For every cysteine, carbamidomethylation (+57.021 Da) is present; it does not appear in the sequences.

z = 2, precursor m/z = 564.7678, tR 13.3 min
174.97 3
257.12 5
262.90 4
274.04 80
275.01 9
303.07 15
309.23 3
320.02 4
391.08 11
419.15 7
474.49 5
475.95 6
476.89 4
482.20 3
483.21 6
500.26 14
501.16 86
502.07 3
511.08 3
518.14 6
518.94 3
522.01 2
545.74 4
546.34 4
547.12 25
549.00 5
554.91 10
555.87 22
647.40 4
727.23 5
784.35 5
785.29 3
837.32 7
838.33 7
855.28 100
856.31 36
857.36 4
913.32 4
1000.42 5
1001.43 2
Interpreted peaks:
  174.97 y1
  257.12 y2-NH3
  274.04 y2
  482.20 b4
  500.26 y4-H2O
  501.16 y8 2+ or y4-NH3
  518.14 y4
  555.87 parent-H2O 2+
  784.35 y6
  785.29 y6 M+1
  837.32 b7-H2O
  838.33 b7-NH3
  855.28 b7
  856.31 b7 M+1
  913.32 y7
  1000.42 y8
  1001.43 y8 M+1
Candidate sequences:
  KSEHEEDVR	99%
PTMs: none; Calculated mass: 1127.5207 Da; Matched intensity: 73%; Organism: Thermaerobacillus caldiproteolyticus; Observed mass: 1127.521 Da; Residues the ladder does not order: E6-D7

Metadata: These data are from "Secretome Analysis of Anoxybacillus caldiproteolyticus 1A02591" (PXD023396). Sample from Thermaerobacillus caldiproteolyticus. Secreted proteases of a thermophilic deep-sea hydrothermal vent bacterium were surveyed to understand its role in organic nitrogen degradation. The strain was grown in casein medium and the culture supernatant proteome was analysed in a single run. Sample conditions: strain: 1A02591; material: culture supernatant (secretome); medium: casein medium (0.3% casein, 0.2% yeast extract, artificial seawater, pH 7.5); time: 12 h growth at 55°C; extract: TCA/acetone precipitated proteins, trypsin digest; genome: JAEILW000000000. The proteins underwent trypsin digestion. Mass spectrometer: LTQ Orbitrap Elite. Fragmentation method: CID. Fragment m/z values are accurate only to about 0.5.